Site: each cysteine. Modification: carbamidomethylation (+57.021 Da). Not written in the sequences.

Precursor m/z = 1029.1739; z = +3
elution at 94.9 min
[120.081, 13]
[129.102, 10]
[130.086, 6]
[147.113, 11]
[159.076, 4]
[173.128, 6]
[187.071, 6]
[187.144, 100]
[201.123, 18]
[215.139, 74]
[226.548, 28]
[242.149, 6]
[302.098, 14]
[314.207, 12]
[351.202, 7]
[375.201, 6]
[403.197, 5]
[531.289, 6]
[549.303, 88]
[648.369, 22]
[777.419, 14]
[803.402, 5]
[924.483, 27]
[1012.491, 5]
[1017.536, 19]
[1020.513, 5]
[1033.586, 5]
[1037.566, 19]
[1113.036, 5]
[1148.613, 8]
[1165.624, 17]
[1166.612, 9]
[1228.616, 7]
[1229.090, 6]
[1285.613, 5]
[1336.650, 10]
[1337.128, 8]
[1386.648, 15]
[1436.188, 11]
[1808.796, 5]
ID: TIVTTDMVRPMCEESGIQLFEVPTGFK (confidence 99%)
Calculated mass: 3084.4970 Da | Share of listed intensity explained: 82% | Bonds covered: 13 of 26 | From protein: Phosphomannomutase (Ferpe_0261, H9UA64) | Organism: Fervidobacterium pennivorans | Measured neutral mass: 3084.500 Da | Stretches of unproven order: T1-I2, D6-V8, P10-I17, P23-T24, G25-F26
Fragment matches: 120.081 immonium F, 129.102 y1-18, 130.086 y1-17, 147.113 y1, 159.076 internal-TG, 173.128 internal-VT-28, 187.144 a2, 201.123 internal-VT, 215.139 b2, 242.149 internal-IQ, 314.207 b3, 351.202 y3, 403.197 internal-PTGF, 531.289 y5-18, 549.303 y5, 648.369 y6, 777.419 y7, 924.483 y8, 1017.536 b9, 1037.566 y9, 1113.036 y19(2+), 1165.624 y10, 1228.616 b11-17, 1285.613 y22(2+), 1386.648 y24(2+), 1436.188 y25(2+)

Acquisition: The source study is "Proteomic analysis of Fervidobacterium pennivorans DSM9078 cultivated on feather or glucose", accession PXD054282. The sample analysed here came from Fervidobacterium pennivorans DSM 9078. Sample conditions: strain: DSM 9078; genome: CP003260. Peptides were produced with trypsin as the protease. The peptides were measured on Orbitrap Exploris 480.